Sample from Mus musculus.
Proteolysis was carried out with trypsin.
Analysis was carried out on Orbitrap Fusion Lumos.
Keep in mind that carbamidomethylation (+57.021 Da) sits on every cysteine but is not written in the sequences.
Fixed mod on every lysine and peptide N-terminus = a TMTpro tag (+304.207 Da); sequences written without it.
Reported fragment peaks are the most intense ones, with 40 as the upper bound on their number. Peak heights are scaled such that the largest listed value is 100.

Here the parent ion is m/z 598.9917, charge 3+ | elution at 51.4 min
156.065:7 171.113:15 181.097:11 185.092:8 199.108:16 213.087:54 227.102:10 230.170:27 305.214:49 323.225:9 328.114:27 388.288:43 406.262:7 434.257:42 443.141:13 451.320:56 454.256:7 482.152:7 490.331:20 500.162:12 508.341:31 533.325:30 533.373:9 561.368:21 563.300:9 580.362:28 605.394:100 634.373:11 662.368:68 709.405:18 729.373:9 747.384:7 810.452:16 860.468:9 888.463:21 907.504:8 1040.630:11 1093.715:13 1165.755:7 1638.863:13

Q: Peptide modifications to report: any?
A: No reportable modification.

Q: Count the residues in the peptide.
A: 10 amino acid residues.

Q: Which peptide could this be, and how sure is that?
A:
1. EVEPEPTEEK: secure

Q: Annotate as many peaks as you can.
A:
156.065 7 ?
171.113 15 ?
181.097 11 ?
185.092 8 ?
199.108 16 ?
213.087 54 ?
227.102 10 ?
230.170 27 ?
305.214 49 tag ion
323.225 9 ?
328.114 27 ?
388.288 43 ?
406.262 7 a1
434.257 42 b1
443.141 13 ?
451.320 56 y1
454.256 7 y5(2+)
482.152 7 ?
490.331 20 ?
500.162 12 ?
508.341 31 ?
533.325 30 b2
533.373 9 ?
561.368 21 ?
563.300 9 ?
580.362 28 y2
605.394 100 ?
634.373 11 a3
662.368 68 b3
709.405 18 y3
729.373 9 ?
747.384 7 ?
810.452 16 y4
860.468 9 a5
888.463 21 b5
907.504 8 y5
1040.630 11 ?
1093.715 13 ?
1165.755 7 ?
1638.863 13 ?

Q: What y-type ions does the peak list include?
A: y1, y2, y3, y4 and y5.

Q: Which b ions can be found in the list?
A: b1, b2, b3 and b5.

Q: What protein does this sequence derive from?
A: Eukaryotic translation initiation factor 2 subunit 2 (Eif2s2, Q99L45), residues 43 to 52.

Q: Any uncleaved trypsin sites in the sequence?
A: No missed cleavages.